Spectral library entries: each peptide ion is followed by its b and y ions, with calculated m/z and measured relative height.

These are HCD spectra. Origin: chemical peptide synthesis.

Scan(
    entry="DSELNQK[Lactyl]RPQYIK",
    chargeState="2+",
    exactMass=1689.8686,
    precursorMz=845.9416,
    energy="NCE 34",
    peaks={147.1128: (0.534, "y1"), 203.0663: (0.256, "b2"), 260.1969: (0.335, "y2"), 332.1089: (0.821, "b3"), 423.2602: (0.162, "y3"), 445.1929: (0.162, "b4"), 522.2595: (0.077, "b8(2+)"), 559.2358: (0.075, "b5"), 623.8488: (0.156, "y9(2+)"), 634.8151: (0.065, "b10(2+)"), 648.3715: (0.319, "y5"), 680.3908: (0.228, "y10(2+)"), 687.2944: (0.123, "b6"), 716.3468: (0.109, "b11(2+)"), 744.9121: (0.135, "y11(2+)"), 788.4281: (0.189, "y12(2+)"), 804.4727: (0.351, "y6"), 1004.5887: (0.423, "y7"), 1043.5116: (0.513, "b8"), 1132.6473: (0.393, "y8"), 1246.6902: (1.000, "y9"), 1268.6229: (0.252, "b10"), 1359.7743: (0.148, "y10"), 1431.6863: (0.294, "b11"), 1544.7704: (0.186, "b12")}
)

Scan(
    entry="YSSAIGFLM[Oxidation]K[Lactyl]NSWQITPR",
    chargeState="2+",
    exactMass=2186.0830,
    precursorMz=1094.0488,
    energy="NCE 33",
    peaks={175.1190: (0.439, "y1"), 251.1026: (0.229, "b2"), 272.1717: (0.816, "y2"), 338.1347: (0.126, "b3"), 373.2194: (1.000, "y3"), 409.1718: (0.255, "b4"), 486.3035: (0.358, "y4"), 614.3621: (0.356, "y5"), 800.4413: (0.175, "y6"), 887.4734: (0.298, "y7"), 1001.5163: (0.492, "y8"), 1201.6324: (0.726, "y9"), 1348.6678: (0.349, "y10"), 1461.7518: (0.289, "y11"), 1665.8418: (0.296, "y13")}
)

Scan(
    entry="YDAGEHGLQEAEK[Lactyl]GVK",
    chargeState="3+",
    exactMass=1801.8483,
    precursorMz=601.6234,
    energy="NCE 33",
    peaks={147.1128: (0.255, "y1"), 246.1812: (0.066, "y2"), 279.0975: (0.579, "b2"), 303.2027: (0.273, "y3"), 350.1347: (0.040, "b3"), 365.6432: (0.022, "b7(2+)"), 486.2145: (0.022, "b9(2+)"), 503.3188: (0.328, "y4"), 550.7358: (0.019, "b10(2+)"), 632.3614: (0.236, "y5"), 634.3357: (0.485, "y11(2+)"), 698.8570: (0.022, "y12(2+)"), 703.3985: (0.346, "y6"), 727.3677: (0.263, "y13(2+)"), 730.2791: (0.048, "b7"), 762.8863: (1.000, "y14(2+)"), 820.3997: (0.946, "y15(2+)"), 832.4411: (0.352, "y7"), 843.3632: (0.096, "b8"), 960.4996: (0.277, "y8"), 971.4218: (0.065, "b9"), 1073.5837: (0.127, "y9"), 1100.4644: (0.023, "b10"), 1130.6052: (0.558, "y10"), 1267.6641: (0.091, "y11"), 1300.5441: (0.018, "b12")}
)

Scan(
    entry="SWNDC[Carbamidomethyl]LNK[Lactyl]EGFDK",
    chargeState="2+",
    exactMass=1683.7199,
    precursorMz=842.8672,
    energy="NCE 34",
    peaks={147.1128: (0.310, "y1"), 262.1397: (0.371, "y2"), 274.1186: (1.000, "b2"), 388.1616: (0.155, "b3"), 409.2082: (0.116, "y3"), 466.2296: (0.753, "y4"), 503.1885: (0.166, "b4"), 595.2722: (0.585, "y5"), 795.3883: (0.425, "y6"), 909.4312: (0.743, "y7"), 1022.5153: (0.393, "y8")}
)

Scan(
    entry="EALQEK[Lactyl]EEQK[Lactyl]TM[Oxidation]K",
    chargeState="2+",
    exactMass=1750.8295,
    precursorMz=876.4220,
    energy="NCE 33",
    peaks={147.1128: (0.388, "y1"), 201.0870: (1.000, "b2"), 294.1482: (0.392, "y2"), 314.1711: (0.238, "b3"), 395.1959: (0.866, "y3"), 442.2296: (0.174, "b4"), 571.2722: (0.121, "b5"), 591.2896: (0.064, "y8(2+)"), 595.3120: (0.560, "y4"), 655.8109: (0.055, "y9(2+)"), 679.3277: (0.111, "b10(2+)"), 723.3705: (0.417, "y5"), 771.3883: (0.090, "b6"), 852.4131: (0.572, "y6"), 900.4309: (0.093, "b7"), 981.4557: (0.990, "y7"), 1029.4735: (0.063, "b8"), 1181.5718: (0.887, "y8"), 1310.6144: (0.830, "y9"), 1357.6482: (0.311, "b10"), 1438.6730: (0.199, "y10")}
)

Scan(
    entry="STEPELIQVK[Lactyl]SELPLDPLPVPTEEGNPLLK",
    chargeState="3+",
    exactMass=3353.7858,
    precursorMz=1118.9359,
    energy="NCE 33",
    peaks={147.1128: (0.051, "y1"), 189.0870: (0.018, "b2"), 260.1969: (0.065, "y2"), 318.1296: (0.024, "b3"), 373.2809: (0.013, "y3"), 415.1823: (0.012, "b4"), 470.3337: (0.235, "y4"), 544.2249: (0.045, "b5"), 549.2955: (0.427, "y10(2+)"), 584.3766: (0.028, "y5"), 598.8297: (0.015, "y11(2+)"), 641.3981: (0.112, "y6"), 647.3561: (0.040, "y12(2+)"), 657.3090: (0.133, "b6"), 770.3931: (0.092, "b7"), 770.4407: (0.060, "y7"), 898.4517: (0.062, "b8"), 899.4833: (0.127, "y8"), 915.0064: (0.047, "y17(2+)"), 971.5484: (0.019, "y18(2+)"), 997.5201: (0.107, "b9"), 1000.5309: (0.123, "y9"), 1079.5857: (0.048, "y20(2+)"), 1097.5837: (1.000, "y10"), 1179.6438: (0.037, "y21(2+)"), 1196.6521: (0.060, "y11"), 1197.6361: (0.070, "b10"), 1284.6682: (0.014, "b11"), 1293.7048: (0.824, "y12"), 1357.7047: (0.014, "b24(2+)"), 1406.7889: (0.043, "y13"), 1413.7108: (0.030, "b12"), 1491.7633: (0.017, "b27(2+)"), 1503.8417: (0.326, "y14"), 1526.7948: (0.038, "b13"), 1618.8687: (0.042, "y15"), 1829.0055: (0.047, "y17")}
)

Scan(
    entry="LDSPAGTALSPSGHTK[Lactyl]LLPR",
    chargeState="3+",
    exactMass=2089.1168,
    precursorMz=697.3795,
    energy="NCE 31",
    peaks={175.1190: (1.000, "y1"), 229.1183: (0.835, "b2"), 272.1717: (0.312, "y2"), 316.1503: (0.376, "b3"), 385.2558: (0.239, "y3"), 400.2554: (0.029, "y6(2+)"), 468.7849: (0.076, "y7(2+)"), 497.2956: (0.056, "y8(2+)"), 498.3398: (0.097, "y4"), 540.8116: (0.028, "y9(2+)"), 541.2617: (0.026, "b6"), 589.3380: (0.572, "y10(2+)"), 632.8541: (0.440, "y11(2+)"), 646.3175: (0.065, "b14(2+)"), 689.3961: (0.725, "y12(2+)"), 713.3464: (0.014, "b8"), 724.9146: (0.224, "y13(2+)"), 775.4385: (0.151, "y14(2+)"), 799.5036: (0.199, "y6"), 803.9492: (0.376, "y15(2+)"), 839.4678: (0.312, "y16(2+)"), 887.9941: (0.143, "y17(2+)"), 931.5101: (0.056, "y18(2+)"), 936.5625: (0.094, "y7"), 958.5098: (0.017, "b19(2+)"), 989.0236: (0.007, "y19(2+)"), 993.5840: (0.127, "y8"), 1080.6160: (0.024, "y9"), 1177.6688: (0.469, "y10"), 1264.7008: (0.240, "y11"), 1291.6277: (0.006, "b14"), 1377.7849: (0.010, "y12"), 1606.8911: (0.010, "y15"), 1677.9282: (0.020, "y16")}
)

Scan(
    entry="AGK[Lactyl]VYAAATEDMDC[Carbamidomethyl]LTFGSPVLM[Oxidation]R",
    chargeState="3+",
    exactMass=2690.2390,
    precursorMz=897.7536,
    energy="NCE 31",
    peaks={175.1190: (0.271, "y1"), 296.1605: (0.012, "b5(2+)"), 316.1834: (0.407, "y5(2+)"), 322.1544: (0.206, "y2"), 329.1819: (1.000, "b3"), 428.2504: (0.634, "b4"), 435.2384: (0.437, "y3"), 453.2400: (0.025, "b9(2+)"), 461.7444: (0.017, "y8(2+)"), 534.3068: (0.057, "y4"), 591.3137: (0.310, "b5"), 631.3596: (0.778, "y5"), 640.7950: (0.134, "b12(2+)"), 662.3508: (0.463, "b6"), 718.3916: (0.426, "y6"), 733.3879: (0.312, "b7"), 775.4131: (0.841, "y7"), 778.3238: (0.016, "b14(2+)"), 804.4250: (0.147, "b8"), 829.3727: (0.101, "y14(2+)"), 905.4727: (0.066, "b9"), 922.4815: (0.425, "y8"), 1023.5292: (0.749, "y9"), 1034.5153: (0.034, "b10"), 1136.6133: (0.034, "y10"), 1149.5422: (0.015, "b11")}
)

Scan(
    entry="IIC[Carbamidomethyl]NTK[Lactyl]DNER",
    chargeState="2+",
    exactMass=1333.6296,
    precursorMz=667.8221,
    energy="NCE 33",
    peaks={175.1190: (0.189, "y1"), 227.1754: (0.346, "b2"), 304.1616: (0.075, "y2"), 367.1774: (0.012, "y5(2+)"), 417.7012: (0.042, "y6(2+)"), 418.2045: (0.404, "y3"), 474.7227: (0.011, "y7(2+)"), 533.2314: (0.411, "y4"), 733.3475: (0.455, "y5"), 834.3952: (0.596, "y6"), 948.4381: (1.000, "y7")}
)

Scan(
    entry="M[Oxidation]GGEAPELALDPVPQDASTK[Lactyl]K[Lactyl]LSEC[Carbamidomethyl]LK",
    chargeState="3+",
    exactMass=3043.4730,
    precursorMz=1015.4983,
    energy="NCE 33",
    peaks={147.1128: (1.000, "y1"), 260.1969: (0.318, "y2"), 262.0856: (0.235, "b3"), 391.1282: (0.311, "b4"), 462.1653: (0.459, "b5"), 688.2607: (0.348, "b7"), 801.3447: (0.822, "b8"), 872.3818: (0.728, "b9"), 1100.4928: (0.551, "b11"), 1179.1171: (0.296, "y20(2+)")}
)

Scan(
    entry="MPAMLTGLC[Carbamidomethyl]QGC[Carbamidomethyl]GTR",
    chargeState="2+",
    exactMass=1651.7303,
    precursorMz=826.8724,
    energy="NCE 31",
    peaks={175.1190: (0.447, "y1"), 229.1005: (0.167, "b2"), 300.1376: (0.797, "b3"), 333.1881: (0.019, "y3"), 431.1781: (0.270, "b4"), 476.2104: (0.009, "y8(2+)"), 493.2188: (0.044, "y4"), 544.2622: (0.141, "b5"), 550.2402: (0.104, "y5"), 677.3073: (0.061, "y12(2+)"), 678.2988: (0.073, "y6"), 702.3314: (0.024, "b7"), 712.8258: (0.011, "y13(2+)"), 761.3522: (0.112, "y14(2+)"), 838.3294: (0.273, "y7"), 951.4135: (0.119, "y8"), 975.4460: (0.012, "b9"), 1008.4349: (0.540, "y9"), 1103.5046: (0.009, "b10"), 1109.4827: (1.000, "y10"), 1222.5667: (0.423, "y11"), 1353.6072: (0.207, "y12"), 1424.6443: (0.214, "y13"), 1521.6970: (0.035, "y14")}
)

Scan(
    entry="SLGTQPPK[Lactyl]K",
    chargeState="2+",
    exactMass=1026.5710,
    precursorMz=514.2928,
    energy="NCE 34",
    peaks={147.1128: (0.090, "y1"), 201.1234: (0.196, "b2"), 258.1448: (0.066, "b3"), 271.1708: (0.006, "y4(2+)"), 347.2289: (0.064, "y2"), 359.1925: (0.028, "b4"), 441.2400: (0.010, "b8(2+)"), 444.2816: (0.165, "y3"), 487.2511: (0.009, "b5"), 541.3344: (1.000, "y4"), 584.3038: (0.006, "b6"), 669.3930: (0.023, "y5"), 681.3566: (0.017, "b7"), 770.4407: (0.033, "y6"), 827.4622: (0.467, "y7"), 940.5462: (0.005, "y8")}
)

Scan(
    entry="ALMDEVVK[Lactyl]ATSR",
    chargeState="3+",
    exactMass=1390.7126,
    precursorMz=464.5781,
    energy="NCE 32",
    peaks={175.1190: (0.155, "y1"), 185.1284: (0.396, "b2"), 217.6215: (0.033, "y4(2+)"), 262.1510: (0.123, "y2"), 317.6796: (0.116, "y5(2+)"), 363.1987: (0.350, "y3"), 367.2138: (0.098, "y6(2+)"), 431.1959: (0.043, "b4"), 434.2358: (1.000, "y4"), 479.7493: (0.005, "b8(2+)"), 515.2679: (0.016, "b9(2+)"), 560.2385: (0.091, "b5"), 634.3519: (0.679, "y5"), 659.3069: (0.090, "b6"), 733.4203: (0.256, "y6"), 758.3753: (0.040, "b7"), 832.4887: (0.071, "y7"), 961.5313: (0.020, "y8"), 1076.5582: (0.024, "y9")}
)